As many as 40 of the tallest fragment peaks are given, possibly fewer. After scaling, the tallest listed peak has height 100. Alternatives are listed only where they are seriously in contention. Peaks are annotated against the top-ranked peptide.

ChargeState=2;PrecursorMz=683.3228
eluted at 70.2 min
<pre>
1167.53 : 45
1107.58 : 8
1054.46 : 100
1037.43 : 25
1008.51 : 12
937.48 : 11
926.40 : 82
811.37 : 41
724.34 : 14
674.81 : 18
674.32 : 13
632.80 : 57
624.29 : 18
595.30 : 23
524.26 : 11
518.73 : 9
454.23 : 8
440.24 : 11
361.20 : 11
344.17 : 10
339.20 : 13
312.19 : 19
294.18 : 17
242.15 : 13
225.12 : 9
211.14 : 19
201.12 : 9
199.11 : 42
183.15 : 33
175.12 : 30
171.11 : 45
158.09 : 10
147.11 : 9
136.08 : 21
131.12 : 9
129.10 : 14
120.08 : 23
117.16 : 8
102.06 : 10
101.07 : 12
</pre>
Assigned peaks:
ion	m/z
y1	175.12
y2	361.20
y3	524.26
y4	595.30
y5	724.34
y6	811.37
y7	926.40
y8	1054.46
y9	1167.53
y10²⁺	632.80
b2	199.11
b3	312.19
b4	440.24
y1-NH3	158.09
y2-NH3	344.17
y8-NH3	1037.43
y8-H2O²⁺	518.73
b3-H2O	294.18
b6-H2O	624.29
a2	171.11
parent-H2O²⁺	674.32
parent-NH3²⁺	674.81
int PL-CO	183.15
int PL	211.14
int LQ	242.15
int PLQ	339.20
int PLQD	454.23
immonium Q	101.07
immonium E	102.06
immonium Y	136.08
Peptide call: TPLQDSEAYWR
How sure: 99%
Calculated mass: 1364.6361 Da
Precursor mass error: -3.7 ppm
Cleavages seen: 10 of 10
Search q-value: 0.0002
Order not fixed by the main ion series: none

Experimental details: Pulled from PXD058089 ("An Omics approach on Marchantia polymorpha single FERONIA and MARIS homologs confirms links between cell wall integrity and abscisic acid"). The sample was obtained from Marchantia polymorpha. Digestion protease: trypsin. Instrument used: Q Exactive Plus. Fragmentation used: HCD.